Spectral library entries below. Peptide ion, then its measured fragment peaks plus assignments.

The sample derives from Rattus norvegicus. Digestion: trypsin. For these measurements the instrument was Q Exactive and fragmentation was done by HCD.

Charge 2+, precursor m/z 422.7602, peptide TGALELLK
141.07 6 b2-H2O
141.10 4
143.12 4
147.11 44 y1
157.10 8
157.13 18
158.09 8
159.08 85 b2
159.09 4
167.08 5
169.10 5
171.11 5
173.13 6
175.12 24
185.09 10
185.13 14
197.13 4
199.18 8
201.12 6
204.13 5
212.10 5 b3-H2O
215.14 7
227.18 5
230.09 17
230.12 17
232.11 7
242.15 8 internal GAL
242.19 5 y2-H2O
243.13 26
244.17 13
249.12 7
257.16 5
258.09 31
260.11 4
260.20 28 y2
266.15 6
274.16 4
274.19 100
314.17 16 internal ALE
343.20 4 b4
356.22 16 internal LEL
357.16 9
371.19 13 internal GALE
373.28 21 y3
389.21 4
427.25 12 internal ALEL
439.25 5
454.23 5 b5-H2O
456.29 4
466.27 5
484.28 11
488.28 14
502.32 23 y4
571.26 7
587.34 24
597.36 6
615.41 38 y5
658.45 4
659.46 5
686.44 37 y6
730.40 6
743.46 68 y7
747.38 43
772.39 8
Conf.: confident, 99%

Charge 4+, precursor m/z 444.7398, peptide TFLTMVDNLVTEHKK
147.11 7 y1
149.04 8
159.09 5
167.06 10
170.06 3
175.12 12
183.11 3
185.06 5
185.17 7
197.13 3
199.18 17
200.14 10
201.12 4
202.08 4
204.14 9
212.07 4
213.05 3
213.16 3
215.10 4
215.14 7
221.13 40 a2
225.04 6
227.18 9
228.13 3
230.08 26
233.10 4
233.16 6
249.12 28 b2
266.16 9
275.21 4 y2
286.15 4
300.80 6
303.18 6
315.17 3
317.22 20
326.24 4
329.15 4 internal VDN
341.02 18
343.16 8 internal DNL
344.20 5 b3-H2O
345.22 16
359.03 100
362.21 13 b3
368.16 6 internal TEH
390.13 4
397.21 5
404.22 12
412.27 9 y3
429.09 16
450.22 5
463.26 11 b4
496.25 7 internal TEHK
503.22 6
530.26 3
530.73 6
541.31 3 y4
542.30 5 y9(2+)
576.28 9 b5-H2O
595.32 5
642.36 33 y5
643.35 11
687.36 5
741.42 24 y6
854.51 5 y7
Conf.: confident, 99%

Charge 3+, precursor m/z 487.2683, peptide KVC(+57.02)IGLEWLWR
141.10 13
143.12 12 internal IG-CO
147.11 7
155.62 5
158.09 7 y1-NH3
159.09 100 Imm-W
170.06 8
171.11 6 internal IG
173.13 25
175.12 44 y1
185.16 8
187.09 10
201.12 10
246.13 12 internal C(+57.02)I-CO
270.12 6
272.18 11 internal WL-CO
274.12 6 internal C(+57.02)I
298.11 5
300.17 7 internal WL
300.81 16
331.14 16 internal C(+57.02)IG
344.17 13 y2-NH3
361.20 78 y2
388.20 8 b3
444.23 9 internal C(+57.02)IGL
445.22 6
474.28 66 y3
530.31 11 a5
558.31 35 b5
573.27 6
643.40 9 a6
660.36 79 y4
671.39 30 b6
727.82 6
771.39 14 y5-H2O
773.48 8
789.40 26 y5
790.40 10
800.43 16 b7
Conf.: confident, 99%

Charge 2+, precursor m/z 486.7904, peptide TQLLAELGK
144.08 11
147.11 85 y1
149.07 14
157.10 19
159.09 95
170.06 98
173.13 9
175.12 32
183.11 11
183.15 11
185.09 11
185.13 9
185.17 12
187.09 14
187.11 20 y2-NH3
189.09 11
190.07 12
195.08 20
199.18 77
201.09 11
201.12 17
204.13 20 y2
205.10 12
212.10 11 b2-H2O
217.14 9
227.18 70
230.11 73 b2
235.11 14
235.14 12
240.13 15
242.19 16
246.18 41
260.20 100
263.14 25
290.13 20
298.12 13
314.17 22 internal LAE
317.22 25 y3
318.13 13
331.23 25
334.18 27
343.20 12 b3
352.16 12
373.28 11
427.26 14 y8-H2O(2+)
444.24 12
446.26 14 y4
483.29 11
494.30 29
501.30 32
517.30 39 y5
541.30 57
593.37 27
616.38 11
630.38 35 y6
654.38 10
668.37 12
743.47 51 y7
745.42 46
763.36 10
764.37 20
797.41 17
808.46 11 b8-H2O
1008.43 9
Conf.: confident, 99%